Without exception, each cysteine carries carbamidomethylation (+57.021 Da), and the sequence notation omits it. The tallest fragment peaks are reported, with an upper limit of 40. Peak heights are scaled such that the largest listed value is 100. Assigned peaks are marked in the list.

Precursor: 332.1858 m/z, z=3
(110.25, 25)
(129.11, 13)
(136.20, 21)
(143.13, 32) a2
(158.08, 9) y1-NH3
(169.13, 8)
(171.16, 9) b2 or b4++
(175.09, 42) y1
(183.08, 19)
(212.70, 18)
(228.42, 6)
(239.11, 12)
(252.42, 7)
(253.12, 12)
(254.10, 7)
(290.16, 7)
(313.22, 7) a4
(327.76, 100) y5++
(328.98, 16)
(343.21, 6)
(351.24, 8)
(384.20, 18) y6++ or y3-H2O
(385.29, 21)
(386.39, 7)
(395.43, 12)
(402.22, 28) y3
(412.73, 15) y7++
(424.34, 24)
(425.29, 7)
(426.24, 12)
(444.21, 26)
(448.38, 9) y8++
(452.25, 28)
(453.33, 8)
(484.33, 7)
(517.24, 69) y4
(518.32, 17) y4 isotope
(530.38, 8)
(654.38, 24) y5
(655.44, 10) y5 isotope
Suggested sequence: VAGLHDQVR
Confidence: secure, 99%
Monoisotopic mass: 993.5356 Da | Mass error: -0.0 ppm | Taxon: Methylorubrum extorquens

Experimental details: Organism(s): Methylorubrum extorquens PA1. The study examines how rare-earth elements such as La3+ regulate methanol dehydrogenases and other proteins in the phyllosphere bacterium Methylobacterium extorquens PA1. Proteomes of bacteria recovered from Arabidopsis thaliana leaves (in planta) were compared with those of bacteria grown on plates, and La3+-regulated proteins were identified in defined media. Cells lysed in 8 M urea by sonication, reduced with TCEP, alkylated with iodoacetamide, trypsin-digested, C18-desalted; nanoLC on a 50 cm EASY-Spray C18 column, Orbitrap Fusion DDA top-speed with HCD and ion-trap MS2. Conditions of this sample: strain: PA1; material: bacterial cells. Proteins were cut into peptides with trypsin. Which instrument and fragmentation? Orbitrap Fusion and HCD. Fragments were measured at unit resolution, so match them within 0.5 m/z.